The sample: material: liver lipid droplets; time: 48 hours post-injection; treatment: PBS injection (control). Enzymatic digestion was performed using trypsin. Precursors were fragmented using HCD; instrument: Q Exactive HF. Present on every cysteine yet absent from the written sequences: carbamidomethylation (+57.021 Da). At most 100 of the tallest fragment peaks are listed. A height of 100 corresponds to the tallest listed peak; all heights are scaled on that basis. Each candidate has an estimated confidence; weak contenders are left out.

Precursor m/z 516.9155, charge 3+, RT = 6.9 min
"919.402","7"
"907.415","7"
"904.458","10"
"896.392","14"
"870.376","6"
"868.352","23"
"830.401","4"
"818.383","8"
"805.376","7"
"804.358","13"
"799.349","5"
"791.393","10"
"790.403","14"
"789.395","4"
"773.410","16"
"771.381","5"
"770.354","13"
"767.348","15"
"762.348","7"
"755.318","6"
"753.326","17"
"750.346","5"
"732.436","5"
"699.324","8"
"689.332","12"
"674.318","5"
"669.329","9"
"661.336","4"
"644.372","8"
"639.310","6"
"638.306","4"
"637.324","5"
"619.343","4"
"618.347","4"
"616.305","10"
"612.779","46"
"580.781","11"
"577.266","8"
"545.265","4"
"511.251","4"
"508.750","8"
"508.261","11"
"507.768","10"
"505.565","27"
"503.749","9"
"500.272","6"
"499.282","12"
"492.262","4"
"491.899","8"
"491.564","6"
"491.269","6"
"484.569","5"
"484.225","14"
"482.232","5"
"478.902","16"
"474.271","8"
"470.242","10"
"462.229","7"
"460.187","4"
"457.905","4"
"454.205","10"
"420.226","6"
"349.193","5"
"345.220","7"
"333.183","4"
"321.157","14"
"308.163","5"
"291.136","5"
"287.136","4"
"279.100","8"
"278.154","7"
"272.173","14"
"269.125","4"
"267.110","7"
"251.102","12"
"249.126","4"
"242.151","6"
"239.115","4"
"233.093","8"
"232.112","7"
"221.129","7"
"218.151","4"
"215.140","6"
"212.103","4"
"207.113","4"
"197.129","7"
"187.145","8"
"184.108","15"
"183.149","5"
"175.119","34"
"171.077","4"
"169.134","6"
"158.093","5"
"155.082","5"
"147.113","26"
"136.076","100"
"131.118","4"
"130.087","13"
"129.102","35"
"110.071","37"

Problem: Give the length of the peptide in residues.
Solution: 14 residues long.

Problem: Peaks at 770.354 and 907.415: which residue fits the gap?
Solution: The spacing of 137.061 matches histidine (H), whose residue mass is 137.059.

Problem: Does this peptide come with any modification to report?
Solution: Yes, it has oxidation on M5.

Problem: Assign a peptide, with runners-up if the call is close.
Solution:
- NPLAM[+15.9949]VHANDGTHR (0.99)

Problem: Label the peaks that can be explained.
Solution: 110.071 = Imm-H; 158.093 = y1-NH3+; 175.119 = y1+; 184.108 = a2+; 207.113 = y3++; 212.103 = b2+; 308.163 = b3-NH3+; 454.205 = y8++; 470.242 = y4+; 478.902 = y13+++; 503.749 = y9++; 545.265 = y10-CH4SO++; 577.266 = y10++; 580.781 = y11-CH4SO++; 612.779 = y11++; 637.324 = y12-CH4SO++; 669.329 = y12++; 699.324 = y6+; 753.326 = y7-NH3+; 762.348 = b7-NH3+; 770.354 = y7+; 907.415 = y8+